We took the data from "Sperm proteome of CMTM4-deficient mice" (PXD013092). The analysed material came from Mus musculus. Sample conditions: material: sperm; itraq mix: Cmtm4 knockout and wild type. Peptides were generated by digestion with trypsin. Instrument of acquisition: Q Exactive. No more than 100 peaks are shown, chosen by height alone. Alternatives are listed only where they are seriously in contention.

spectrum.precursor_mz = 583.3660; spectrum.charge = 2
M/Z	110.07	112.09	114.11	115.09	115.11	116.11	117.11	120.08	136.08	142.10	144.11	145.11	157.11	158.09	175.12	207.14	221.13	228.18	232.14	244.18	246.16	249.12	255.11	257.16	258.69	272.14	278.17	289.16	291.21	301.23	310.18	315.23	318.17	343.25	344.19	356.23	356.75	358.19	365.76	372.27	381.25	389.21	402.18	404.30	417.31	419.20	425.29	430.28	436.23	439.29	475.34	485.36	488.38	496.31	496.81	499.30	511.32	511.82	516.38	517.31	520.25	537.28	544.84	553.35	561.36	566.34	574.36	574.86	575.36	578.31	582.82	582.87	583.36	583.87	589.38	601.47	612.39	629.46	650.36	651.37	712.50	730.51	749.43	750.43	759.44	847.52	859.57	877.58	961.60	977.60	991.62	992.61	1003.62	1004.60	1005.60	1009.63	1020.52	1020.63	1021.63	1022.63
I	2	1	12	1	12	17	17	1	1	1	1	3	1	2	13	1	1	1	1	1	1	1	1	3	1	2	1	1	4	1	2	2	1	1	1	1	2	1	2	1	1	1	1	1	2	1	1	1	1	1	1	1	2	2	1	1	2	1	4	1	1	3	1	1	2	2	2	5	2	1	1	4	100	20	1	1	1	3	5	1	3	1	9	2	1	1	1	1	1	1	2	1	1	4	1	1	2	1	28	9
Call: [+144.1021]-K[+144.1021]VITFNR 99%
Mods: an iTRAQ 4-plex tag on the N-terminus and an iTRAQ 4-plex tag on K1
Molecular formula: C48[13C]6H92N14[15N]2O12
Theoretical neutral mass: 1164.7223 Da
Explained intensity: 39%
Cleavages seen: 6 of 6
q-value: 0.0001
Protein's organism: Mus musculus
Order taken from the database: none
Ion assignments: y1 = 175.12 | y2 = 289.16 | y3 = 436.23 | y4 = 537.28 | y5 = 650.36 | y6 = 749.43 | b1 = 417.31 | b2 = 516.38 | b3 = 629.46 | b4 = 730.51 | b4(2+) = 365.76 | b5(2+) = 439.29 | b6 = 991.62 | b6(2+) = 496.31 | y1-H2O = 157.11 | y1-NH3 = 158.09 | y2-NH3 = 272.14 | y3-NH3 = 419.20 | y4-NH3 = 520.25 | b4-H2O = 712.50 | b4-H2O(2+) = 356.75 | b5-H2O = 859.57 | a2 = 488.38 | a3 = 601.47 | parent-H2O(2+) = 574.36 | parent-NH3(2+) = 574.86 | internal TF-CO = 221.13 | internal TF = 249.12 | imm. R-NH3 = 112.09 | imm. F = 120.08 | tag ion = 145.11 | tag reporter = 114.11 | tag reporter = 115.11 | tag reporter = 116.11 | tag reporter = 117.11 | parent-NH3(2+)+i = 575.36 | y5+i = 651.37 | y6+i = 750.43 | b6+i = 992.61